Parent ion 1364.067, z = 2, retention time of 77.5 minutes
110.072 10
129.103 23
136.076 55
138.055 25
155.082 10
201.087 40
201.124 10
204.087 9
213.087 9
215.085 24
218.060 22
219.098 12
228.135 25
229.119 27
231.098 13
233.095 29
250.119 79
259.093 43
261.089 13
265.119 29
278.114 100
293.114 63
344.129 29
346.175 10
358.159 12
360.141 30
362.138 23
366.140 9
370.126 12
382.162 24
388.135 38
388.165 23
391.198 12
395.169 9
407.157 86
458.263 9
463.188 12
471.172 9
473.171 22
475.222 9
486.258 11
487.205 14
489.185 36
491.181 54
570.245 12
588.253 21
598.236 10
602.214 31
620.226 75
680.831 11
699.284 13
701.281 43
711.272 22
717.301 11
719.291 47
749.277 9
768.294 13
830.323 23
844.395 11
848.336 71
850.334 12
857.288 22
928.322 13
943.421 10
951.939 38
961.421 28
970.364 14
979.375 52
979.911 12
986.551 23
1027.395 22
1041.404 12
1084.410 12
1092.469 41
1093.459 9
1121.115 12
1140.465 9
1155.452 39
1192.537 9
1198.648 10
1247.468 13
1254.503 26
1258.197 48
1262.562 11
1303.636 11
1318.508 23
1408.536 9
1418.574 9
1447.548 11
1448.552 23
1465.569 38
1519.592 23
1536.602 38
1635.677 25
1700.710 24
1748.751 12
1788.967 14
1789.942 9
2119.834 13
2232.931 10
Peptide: MTEEEVEMLVAGHEDSNGC(+57.02)INYEA [near certain]
Mods: carbamidomethylation on C19 | Chemical formula: C111H171N29O45S3 | Calculated mass: 2726.1146 Da | Intensity explained: 69% | Backbone bonds with an ion: 15 of 23 | Taxon: Homo sapiens | Order not fixed by the main ion series: M1-T2, H13-D15, S16-G18, C19-N21, E23-A24
Interpreted peaks: imm H 110.072; imm Y 136.076; y2-H2O 201.087; internal EV-CO 201.124; internal TE-H2O 213.087; b2-H2O 215.085; internal GC(+57.02) 218.060; y2 219.098; internal IN 228.135; internal EV 229.119; internal TE 231.098; b2 233.095; internal NY-CO 250.119; internal EE 259.093; internal EM 261.089; internal YE-CO 265.119; internal NY 278.114; internal YE 293.114; b3-H2O 344.129; internal EEV 358.159; internal TEE 360.141; b3 362.138; internal EEE-H2O 370.126; y3 382.162; internal EEE 388.135; internal C(+57.02)IN 388.165; internal INY 391.198; internal AGHE 395.169; internal NYE 407.157; a4 463.188; b4-H2O 473.171; internal EEEV 487.205; internal TEEE 489.185; b4 491.181; b5-H2O 602.214; b5 620.226; b6-H2O 701.281; b6 719.291; b7-H2O 830.323; b7 848.336; b8 979.375; b18²⁺ 979.911; b9 1092.469; b11 1262.562; y12 1408.536; y13-H2O 1447.548; y13-NH3 1448.552; y13 1465.569; y14-NH3 1519.592; y14 1536.602; y15 1635.677; b15 1700.710; y16 1748.751

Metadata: The specimen is from Homo sapiens. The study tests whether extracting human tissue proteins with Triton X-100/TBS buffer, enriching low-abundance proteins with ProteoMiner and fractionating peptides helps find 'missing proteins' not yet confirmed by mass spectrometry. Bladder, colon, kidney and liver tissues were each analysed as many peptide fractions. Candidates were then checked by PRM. Experimental condition: material: kidney tissue; method: LC-MS/MS, Q Exactive HF. Fragmentation was carried out by HCD.